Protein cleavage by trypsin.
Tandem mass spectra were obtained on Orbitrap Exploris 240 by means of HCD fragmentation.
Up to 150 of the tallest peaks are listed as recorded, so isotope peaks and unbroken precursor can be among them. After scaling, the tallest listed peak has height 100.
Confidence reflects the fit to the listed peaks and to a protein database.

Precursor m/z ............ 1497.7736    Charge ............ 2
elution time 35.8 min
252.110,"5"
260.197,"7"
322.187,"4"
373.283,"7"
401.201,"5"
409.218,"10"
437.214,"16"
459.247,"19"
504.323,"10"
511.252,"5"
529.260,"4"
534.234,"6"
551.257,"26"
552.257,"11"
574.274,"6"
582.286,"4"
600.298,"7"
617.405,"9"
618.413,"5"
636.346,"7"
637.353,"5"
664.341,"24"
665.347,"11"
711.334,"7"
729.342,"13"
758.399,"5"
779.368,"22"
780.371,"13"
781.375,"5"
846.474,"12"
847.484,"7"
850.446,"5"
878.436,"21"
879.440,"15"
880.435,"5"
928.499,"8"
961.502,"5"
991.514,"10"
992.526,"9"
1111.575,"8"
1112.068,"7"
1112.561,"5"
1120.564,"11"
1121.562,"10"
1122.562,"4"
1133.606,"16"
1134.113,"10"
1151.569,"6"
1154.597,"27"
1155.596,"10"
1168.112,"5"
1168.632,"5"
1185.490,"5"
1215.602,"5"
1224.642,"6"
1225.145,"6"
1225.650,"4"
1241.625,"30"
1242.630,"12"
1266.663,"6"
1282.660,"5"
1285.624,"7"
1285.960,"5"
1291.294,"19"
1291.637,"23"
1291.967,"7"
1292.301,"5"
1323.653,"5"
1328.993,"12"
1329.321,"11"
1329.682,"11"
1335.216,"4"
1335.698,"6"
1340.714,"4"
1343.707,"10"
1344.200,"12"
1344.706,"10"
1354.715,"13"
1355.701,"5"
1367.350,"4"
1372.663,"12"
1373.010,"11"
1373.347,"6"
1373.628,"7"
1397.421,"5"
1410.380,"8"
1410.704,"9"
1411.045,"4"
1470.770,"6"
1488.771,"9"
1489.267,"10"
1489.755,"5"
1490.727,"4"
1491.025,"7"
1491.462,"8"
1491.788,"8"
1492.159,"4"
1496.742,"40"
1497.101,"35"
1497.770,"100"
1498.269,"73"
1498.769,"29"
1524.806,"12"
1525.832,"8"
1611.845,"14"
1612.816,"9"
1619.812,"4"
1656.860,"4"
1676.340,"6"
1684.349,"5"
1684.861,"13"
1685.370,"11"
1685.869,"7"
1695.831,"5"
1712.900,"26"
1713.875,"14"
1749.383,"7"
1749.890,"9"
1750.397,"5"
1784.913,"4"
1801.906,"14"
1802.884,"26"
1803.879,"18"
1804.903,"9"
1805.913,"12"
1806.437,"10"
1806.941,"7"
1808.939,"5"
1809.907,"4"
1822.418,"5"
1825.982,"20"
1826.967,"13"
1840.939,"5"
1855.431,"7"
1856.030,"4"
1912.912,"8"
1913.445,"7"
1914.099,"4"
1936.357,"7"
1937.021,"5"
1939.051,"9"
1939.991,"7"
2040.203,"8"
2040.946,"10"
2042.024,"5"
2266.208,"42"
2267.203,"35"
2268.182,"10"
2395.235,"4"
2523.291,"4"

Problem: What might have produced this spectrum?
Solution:
* ASLEAGAEPETIITSGLISPEGLAIDHFR [0.99]

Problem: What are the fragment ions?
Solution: 322.187 y2; 459.247 y3; 574.274 y4; 758.399 y6; 928.499 y8; 1154.597 y10; 1241.625 y11; 1354.715 y12; 1524.806 y14; 1611.845 y15; 1712.900 y16; 1825.982 y17; 1939.051 y18; 2266.208 y21; 1133.606 y21 2+; 2395.235 y22; 2523.291 y24; 401.201 b4; 529.260 b6; 600.298 b7; 729.342 b8; 1282.660 b13; 1840.939 b19; 1410.704 b28 2+; 1808.939 y17-NH3; 1224.642 y23-H2O 2+; 511.252 b6-H2O; 582.286 b7-H2O; 711.334 b8-H2O; 1151.569 b12-H2O; 1488.771 prec-H2O 2+; 1497.770 prec 2+; 437.214 int(AIDH); 1134.113 y21 2+ M+1; 1155.596 y10 M+1; 1225.145 y23-H2O 2+ M+1; 1225.650 y23-H2O 2+ M+2; 1242.630 y11 M+1; 1489.267 prec-H2O 2+ M+1; 1498.269 prec 2+ M+1; 1498.769 prec 2+ M+2; 2267.203 y21 M+1